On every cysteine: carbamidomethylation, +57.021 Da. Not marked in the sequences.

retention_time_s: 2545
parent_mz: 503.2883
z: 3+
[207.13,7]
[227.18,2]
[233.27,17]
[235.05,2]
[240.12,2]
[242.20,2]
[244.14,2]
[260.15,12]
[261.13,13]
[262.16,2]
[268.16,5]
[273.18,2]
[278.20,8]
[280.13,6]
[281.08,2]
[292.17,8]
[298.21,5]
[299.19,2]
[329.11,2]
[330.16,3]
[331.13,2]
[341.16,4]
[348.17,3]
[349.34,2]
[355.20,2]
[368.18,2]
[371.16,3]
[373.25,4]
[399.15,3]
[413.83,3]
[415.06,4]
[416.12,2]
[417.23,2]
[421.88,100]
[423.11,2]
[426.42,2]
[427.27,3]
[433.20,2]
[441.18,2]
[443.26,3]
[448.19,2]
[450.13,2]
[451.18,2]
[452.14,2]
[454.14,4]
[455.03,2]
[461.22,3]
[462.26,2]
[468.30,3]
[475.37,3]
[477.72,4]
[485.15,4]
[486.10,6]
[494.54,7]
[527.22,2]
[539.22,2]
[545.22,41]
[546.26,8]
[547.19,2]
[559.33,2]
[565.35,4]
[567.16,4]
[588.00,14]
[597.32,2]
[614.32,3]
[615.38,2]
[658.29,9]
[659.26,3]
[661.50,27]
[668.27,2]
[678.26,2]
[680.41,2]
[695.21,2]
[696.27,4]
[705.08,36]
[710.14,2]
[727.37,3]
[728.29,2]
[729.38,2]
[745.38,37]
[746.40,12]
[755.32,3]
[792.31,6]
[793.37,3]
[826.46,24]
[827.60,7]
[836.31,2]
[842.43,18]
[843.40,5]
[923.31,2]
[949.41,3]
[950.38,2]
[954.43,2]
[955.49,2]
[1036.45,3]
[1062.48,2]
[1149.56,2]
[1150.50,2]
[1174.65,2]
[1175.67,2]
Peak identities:
- 260.15: y2
- 614.32: y5
- 826.46: y7
- 413.83: y7++
- 954.43: y8
- 588.00: y10++
- 661.50: y11++
- 705.08: y12++
- 827.60: y7 M+1
Best match: VSFGYKPDQLILK
Match confidence: 99%
Mods: none | Monoisotopic mass: 1506.8446 Da | Error: -1.0 ppm | Matched intensity: 21% | Source protein: Multidrug resistance ABC transporter ATP-binding/permease protein BmrA (bmrA, O06967) | Organism: Bacillus subtilis

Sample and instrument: The sample analysed here came from Bacillus subtilis subsp. subtilis NCIB 3610 = ATCC 6051 = DSM 10. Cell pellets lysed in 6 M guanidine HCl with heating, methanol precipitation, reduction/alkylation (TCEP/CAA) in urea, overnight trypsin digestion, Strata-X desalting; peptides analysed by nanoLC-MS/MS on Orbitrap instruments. Digestion protease: trypsin. MS2 fragmentation method: HCD. Fragment m/z values are accurate only to about 0.5.